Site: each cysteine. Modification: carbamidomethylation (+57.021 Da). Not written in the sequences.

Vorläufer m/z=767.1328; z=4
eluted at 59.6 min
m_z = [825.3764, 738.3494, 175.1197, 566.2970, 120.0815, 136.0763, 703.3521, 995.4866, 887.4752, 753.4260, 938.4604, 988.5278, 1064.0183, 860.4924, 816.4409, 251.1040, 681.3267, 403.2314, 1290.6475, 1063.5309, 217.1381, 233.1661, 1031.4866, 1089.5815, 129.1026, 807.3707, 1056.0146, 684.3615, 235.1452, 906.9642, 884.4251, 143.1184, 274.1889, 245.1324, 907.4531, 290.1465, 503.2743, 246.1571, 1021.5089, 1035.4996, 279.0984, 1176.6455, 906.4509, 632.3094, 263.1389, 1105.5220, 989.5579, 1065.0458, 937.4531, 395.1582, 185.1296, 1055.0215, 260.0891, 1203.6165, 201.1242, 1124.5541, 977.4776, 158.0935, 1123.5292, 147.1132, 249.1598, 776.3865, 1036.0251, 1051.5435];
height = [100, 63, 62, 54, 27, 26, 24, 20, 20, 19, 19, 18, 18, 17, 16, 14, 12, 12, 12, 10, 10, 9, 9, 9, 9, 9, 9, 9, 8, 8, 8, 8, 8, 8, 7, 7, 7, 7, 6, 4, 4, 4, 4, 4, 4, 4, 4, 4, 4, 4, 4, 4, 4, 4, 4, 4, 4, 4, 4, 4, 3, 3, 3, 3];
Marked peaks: 120.0815 Imm-F, 136.0763 Imm-Y, 158.0935 y1-NH3, 175.1197 y1, 201.1242 IS internal, 251.1040 DY-CO internal, 260.0891 SGD internal, 279.0984 DY internal, 290.1465 y2, 403.2314 y3, 503.2743 b9-H2O²⁺, 566.2970 y4, 681.3267 y5, 738.3494 y6, 807.3707 y7-H2O, 825.3764 y7, 907.4531 b15²⁺, 938.4604 y8, 977.4776 y9-H2O, 995.4866 y9, 1036.0251 b18²⁺, 1056.0146 b19-NH3²⁺, 1105.5220 y11-H2O, 1123.5292 y11
Possible sequences:
  LNGRPREAEVRFLCDEGAGISGDYIDR | 90%
Mass error: +7.7 ppm
Intensity explained: 59%
Protein match: Protein OS-9 (OS9, Q13438)
Residues: 183-209
Species: Homo sapiens
Neutral mass: 3064.502 Da
Residues the ladder does not order: L1-D15, G17-A18

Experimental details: The biological material was derived from Homo sapiens. Which fragmentation method? HCD.